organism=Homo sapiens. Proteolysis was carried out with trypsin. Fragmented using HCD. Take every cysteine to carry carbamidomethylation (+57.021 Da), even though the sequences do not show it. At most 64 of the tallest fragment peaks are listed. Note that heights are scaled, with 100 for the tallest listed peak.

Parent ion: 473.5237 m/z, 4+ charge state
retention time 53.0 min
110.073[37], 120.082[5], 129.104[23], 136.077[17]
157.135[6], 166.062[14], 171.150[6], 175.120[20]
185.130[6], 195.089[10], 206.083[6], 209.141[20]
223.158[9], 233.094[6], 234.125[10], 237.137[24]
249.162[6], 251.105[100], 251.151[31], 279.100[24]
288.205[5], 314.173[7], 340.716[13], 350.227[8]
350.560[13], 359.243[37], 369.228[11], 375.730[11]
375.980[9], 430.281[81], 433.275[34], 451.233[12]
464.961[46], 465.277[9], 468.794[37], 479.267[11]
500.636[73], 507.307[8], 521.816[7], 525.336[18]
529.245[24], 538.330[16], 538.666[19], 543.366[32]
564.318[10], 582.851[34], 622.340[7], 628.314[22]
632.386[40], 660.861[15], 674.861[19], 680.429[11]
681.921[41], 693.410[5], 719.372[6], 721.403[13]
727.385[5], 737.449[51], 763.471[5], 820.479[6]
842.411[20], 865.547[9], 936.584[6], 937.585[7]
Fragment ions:
m/z 110.073: Imm-H
m/z 136.077: Imm-Y
m/z 157.135: int(LA-CO)
m/z 175.120: y1
m/z 185.130: int(LA)
m/z 195.089: int(GH)
m/z 209.141: int(HV-CO)
m/z 223.158: int(IH-CO)
m/z 237.137: int(HV)
m/z 251.105: a2
m/z 251.151: int(IH)
m/z 279.100: b2
m/z 288.205: y2
m/z 314.173: int(VVD)
m/z 340.716: y6^2
m/z 350.560: y10^3
m/z 359.243: y3
m/z 369.228: y7^2
m/z 375.730: y14^4
m/z 375.980: y14^4 isotope
m/z 430.281: y4
m/z 433.275: y8^2
m/z 451.233: int(HVVD)
m/z 468.794: y9^2
m/z 500.636: y14^3
m/z 525.336: y10^2
m/z 529.245: b4
m/z 538.330: y15^3
m/z 538.666: y15^3 isotope
m/z 543.366: y5
m/z 582.851: y11^2
m/z 628.314: b5
m/z 632.386: y12^2
m/z 674.861: b12^2
m/z 680.429: y6
m/z 681.921: y13^2
m/z 727.385: b6
m/z 737.449: y7
m/z 842.411: b7
m/z 865.547: y8
m/z 936.584: y9
m/z 937.585: y9 isotope
Candidates, best first:
1. DYIHVVDLAKGHIAALR (confident, 99%)
Elemental formula: C86H139N25O23
Monoisotopic mass: 1890.0476 Da
Share of listed intensity explained: 82%
Cleavages seen: 15 of 16
Source protein: UDP-glucose 4-epimerase (GALE, Q14376)
Position in protein: 240-256
Organism: Homo sapiens
Measured neutral mass: 1890.066 Da